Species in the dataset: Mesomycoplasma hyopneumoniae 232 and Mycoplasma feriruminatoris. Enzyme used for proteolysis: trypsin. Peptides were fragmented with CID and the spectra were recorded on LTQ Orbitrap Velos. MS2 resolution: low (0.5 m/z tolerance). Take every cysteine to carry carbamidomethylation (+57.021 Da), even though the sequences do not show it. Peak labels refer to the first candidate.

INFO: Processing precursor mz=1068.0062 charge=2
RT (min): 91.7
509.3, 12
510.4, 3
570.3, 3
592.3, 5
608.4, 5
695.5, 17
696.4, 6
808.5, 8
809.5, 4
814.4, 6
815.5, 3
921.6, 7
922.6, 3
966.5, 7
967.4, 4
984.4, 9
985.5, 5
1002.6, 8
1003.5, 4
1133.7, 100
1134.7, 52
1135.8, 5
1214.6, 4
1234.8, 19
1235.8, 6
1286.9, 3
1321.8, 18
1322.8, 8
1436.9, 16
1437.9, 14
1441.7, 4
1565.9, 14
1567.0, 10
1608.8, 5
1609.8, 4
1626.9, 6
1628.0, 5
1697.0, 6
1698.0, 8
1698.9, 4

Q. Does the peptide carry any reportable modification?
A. Modifications to report: none.

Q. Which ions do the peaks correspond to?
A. 509.3 [y4] | 608.4 [y5 +V] | 695.5 [y6 +S] | 808.5 [y7 +L] | 921.6 [y8 +L] | 1133.7 [y10 +PD] | 1234.8 [y11 +T] | 1321.8 [y12 +S] | 1436.9 [y13 +D] | 1565.9 [y14 +E] | 1697.0 [y15 +M] | 570.3 [b5] | 814.4 [b7 +ED] | 1002.6 [b9 +ST] | 1214.6 [b11 +PD] | 1626.9 [b15] | 1698.0 [b16 +A] | 984.4 [b9-H2O] | 1608.8 [b15-H2O] | 510.4 [y4 isotope] | 696.4 [y6 isotope] | 809.5 [y7 isotope] | 815.5 [b7 isotope] | 922.6 [y8 isotope] | 985.5 [b9-H2O isotope] | 1003.5 [b9 isotope] | 1134.7 [y10 isotope] | 1235.8 [y11 isotope] | 1322.8 [y12 isotope] | 1437.9 [y13 isotope] | 1567.0 [y14 isotope] | 1609.8 [b15-H2O isotope] | 1628.0 [b15 isotope] | 1698.9 [b16 isotope]

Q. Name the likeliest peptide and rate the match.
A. {"FGYAMEDSTPDLLSVAYQK": "almost certain"}